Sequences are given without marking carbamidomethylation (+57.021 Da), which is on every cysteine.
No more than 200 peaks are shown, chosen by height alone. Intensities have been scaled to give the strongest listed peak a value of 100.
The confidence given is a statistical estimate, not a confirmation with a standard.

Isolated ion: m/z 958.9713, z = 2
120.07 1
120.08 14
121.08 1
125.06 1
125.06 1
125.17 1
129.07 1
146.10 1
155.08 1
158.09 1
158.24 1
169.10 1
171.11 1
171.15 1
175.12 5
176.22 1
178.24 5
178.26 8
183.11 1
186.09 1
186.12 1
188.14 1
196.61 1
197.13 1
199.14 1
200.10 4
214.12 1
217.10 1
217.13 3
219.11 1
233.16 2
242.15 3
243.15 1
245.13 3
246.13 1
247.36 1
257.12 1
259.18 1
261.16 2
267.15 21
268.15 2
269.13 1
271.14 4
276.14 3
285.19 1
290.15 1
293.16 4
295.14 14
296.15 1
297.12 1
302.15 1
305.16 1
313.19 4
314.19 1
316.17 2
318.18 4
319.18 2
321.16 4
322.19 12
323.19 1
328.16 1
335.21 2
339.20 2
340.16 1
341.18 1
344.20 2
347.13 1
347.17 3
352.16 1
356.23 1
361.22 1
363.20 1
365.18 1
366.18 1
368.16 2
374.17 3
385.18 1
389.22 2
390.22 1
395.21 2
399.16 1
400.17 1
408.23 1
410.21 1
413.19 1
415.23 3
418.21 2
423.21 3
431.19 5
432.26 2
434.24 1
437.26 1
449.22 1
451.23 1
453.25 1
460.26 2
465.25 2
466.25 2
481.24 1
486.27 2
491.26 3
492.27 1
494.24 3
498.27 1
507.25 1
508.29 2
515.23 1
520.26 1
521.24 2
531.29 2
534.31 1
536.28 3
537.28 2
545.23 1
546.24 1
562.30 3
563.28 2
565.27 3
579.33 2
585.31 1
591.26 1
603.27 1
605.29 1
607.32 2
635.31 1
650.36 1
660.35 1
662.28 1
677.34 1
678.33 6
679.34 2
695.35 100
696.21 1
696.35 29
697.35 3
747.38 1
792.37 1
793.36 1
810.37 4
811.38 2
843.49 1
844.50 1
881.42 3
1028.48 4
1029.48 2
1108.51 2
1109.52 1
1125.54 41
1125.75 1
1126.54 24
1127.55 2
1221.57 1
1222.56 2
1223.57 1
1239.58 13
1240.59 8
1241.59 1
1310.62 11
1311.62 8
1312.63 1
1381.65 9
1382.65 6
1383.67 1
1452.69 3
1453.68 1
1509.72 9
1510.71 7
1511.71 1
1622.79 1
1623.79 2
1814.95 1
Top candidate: FFIGAAANPFADPFEFR (0.99)
Modifications: none
Error: +1.2 ppm
Intensity explained: 77%
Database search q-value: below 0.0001
Observed mass: 1915.928 Da
Residues whose order the peaks leave open: P13-F14
Fragment annotation:
| m/z | ion |
|---|---|
| 120.08 | imm F |
| 121.08 | imm F isotope |
| 129.07 | int GA |
| 158.09 | y1-NH3 |
| 171.11 | int IG |
| 175.12 | y1 |
| 186.09 | int AN |
| 200.10 | int GAA |
| 214.12 | int AAA |
| 217.13 | int PF-CO |
| 219.11 | int FA |
| 233.16 | int FI-CO |
| 242.15 | int IGA |
| 245.13 | int PF |
| 246.13 | int PF isotope |
| 257.12 | int AAN |
| 261.16 | int FI |
| 267.15 | a2 |
| 268.15 | a2 isotope |
| 271.14 | int GAAA |
| 295.14 | b2 |
| 296.15 | b2 isotope |
| 305.16 | y2-NH3 |
| 313.19 | int IGAA |
| 314.19 | int IGAA isotope |
| 316.17 | int PFA |
| 318.18 | int FIG |
| 322.19 | y2 |
| 323.19 | y2 isotope |
| 328.16 | int AAAN |
| 374.17 | int PFE |
| 389.22 | int FIGA |
| 408.23 | b3 |
| 431.19 | int PFAD |
| 437.26 | a4 |
| 451.23 | y3 |
| 465.25 | b4 |
| 508.29 | a5 |
| 521.24 | int PFEF |
| 536.28 | b5 |
| 537.28 | b5 isotope |
| 563.28 | y9++ |
| 579.33 | a6 |
| 607.32 | b6 |
| 660.35 | b7-H2O |
| 677.34 | y5-H2O |
| 678.33 | y5-NH3 |
| 679.34 | y5-NH3 isotope |
| 695.35 | y5 |
| 696.35 | y5 isotope |
| 697.35 | y5 2nd isotope |
| 792.37 | y6-H2O |
| 793.36 | y6-NH3 |
| 810.37 | y6 |
| 811.38 | y6 isotope |
| 881.42 | y7 |
| 1028.48 | y8 |
| 1029.48 | y8 isotope |
| 1108.51 | y9-NH3 |
| 1109.52 | y9-NH3 isotope |
| 1125.54 | y9 |
| 1126.54 | y9 isotope |
| 1127.55 | y9 2nd isotope |
| 1221.57 | y10-H2O |
| 1222.56 | y10-NH3 |
| 1223.57 | y10-NH3 isotope |
| 1239.58 | y10 |
| 1240.59 | y10 isotope |
| 1241.59 | y10 2nd isotope |
| 1310.62 | y11 |
| 1311.62 | y11 isotope |
| 1312.63 | y11 2nd isotope |
| 1381.65 | y12 |
| 1382.65 | y12 isotope |
| 1383.67 | y12 2nd isotope |
| 1452.69 | y13 |
| 1453.68 | y13 isotope |
| 1509.72 | y14 |
| 1622.79 | y15 |
| 1623.79 | y15 isotope |

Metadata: Sample origin: Moorella thermoacetica ATCC 39073. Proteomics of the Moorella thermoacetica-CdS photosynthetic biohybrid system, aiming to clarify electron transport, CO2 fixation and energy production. The sample: strain: ATCC 39073. Digestion was done with trypsin. Spectra were recorded on Orbitrap Fusion Lumos using HCD fragmentation.